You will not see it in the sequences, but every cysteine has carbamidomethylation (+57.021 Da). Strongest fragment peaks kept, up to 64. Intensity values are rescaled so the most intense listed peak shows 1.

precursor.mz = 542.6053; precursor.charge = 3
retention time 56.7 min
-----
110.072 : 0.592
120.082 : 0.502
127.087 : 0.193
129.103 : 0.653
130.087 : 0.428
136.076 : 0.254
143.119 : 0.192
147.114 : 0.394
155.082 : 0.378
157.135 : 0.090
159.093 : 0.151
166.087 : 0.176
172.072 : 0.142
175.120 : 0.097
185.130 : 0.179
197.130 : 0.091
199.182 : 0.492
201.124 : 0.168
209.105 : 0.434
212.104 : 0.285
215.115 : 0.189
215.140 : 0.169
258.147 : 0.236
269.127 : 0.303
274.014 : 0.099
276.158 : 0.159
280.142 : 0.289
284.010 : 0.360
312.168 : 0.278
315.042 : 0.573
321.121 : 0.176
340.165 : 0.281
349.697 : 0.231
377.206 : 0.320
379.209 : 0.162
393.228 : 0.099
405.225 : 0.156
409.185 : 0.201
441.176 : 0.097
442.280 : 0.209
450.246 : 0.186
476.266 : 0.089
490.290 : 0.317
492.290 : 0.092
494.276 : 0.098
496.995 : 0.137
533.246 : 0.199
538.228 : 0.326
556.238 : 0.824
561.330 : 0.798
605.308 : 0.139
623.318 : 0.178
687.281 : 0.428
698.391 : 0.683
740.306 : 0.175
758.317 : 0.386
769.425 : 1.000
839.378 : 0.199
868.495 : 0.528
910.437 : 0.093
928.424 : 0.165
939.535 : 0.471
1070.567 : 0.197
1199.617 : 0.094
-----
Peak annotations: {"y1 +K": 147.114, "y2 +E": 276.158, "y3 +T": 377.206, "y4 +L": 490.290, "y5 +A": 561.330, "y6 +H": 698.391, "y6 2+": 349.697, "y7 +A": 769.425, "y8 +V": 868.495, "y9 +A": 939.535, "y10 +M": 1070.567, "y11 +E": 1199.617, "b2 +PG": 155.082, "b3 +G": 212.104, "b4 +G": 269.127, "b5 +A": 340.165, "b7 +SE": 556.238, "b8 +M": 687.281, "b9 +A": 758.317, "b11 +VA": 928.424, "b12 2+ +H": 533.246, "y1-H2O": 129.103, "y1-NH3": 130.087, "y2-H2O": 258.147, "b6-H2O": 409.185, "b7-H2O": 538.228, "b9-H2O": 740.306, "b10-H2O": 839.378, "a2": 127.087, "a5": 312.168, "internal AL-CO": 157.135, "internal GGG": 172.072, "internal AL": 185.130, "internal LT-H2O": 197.130, "internal AH": 209.105, "internal LT": 215.140, "internal AHA": 280.142, "internal AVAH": 379.209, "internal AHAL": 393.228, "imm(H)": 110.072}
Top hit: PGGGASEMAVAHALTEK (confident)
Modifications: none
Calculated monoisotopic mass: 1624.7879 Da
Mass error: +3.8 ppm
Explained intensity: 73%
Taxon: Homo sapiens
Residues the ladder does not order: P1-G2

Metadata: Sample: Homo sapiens. Fragmentation mode: HCD.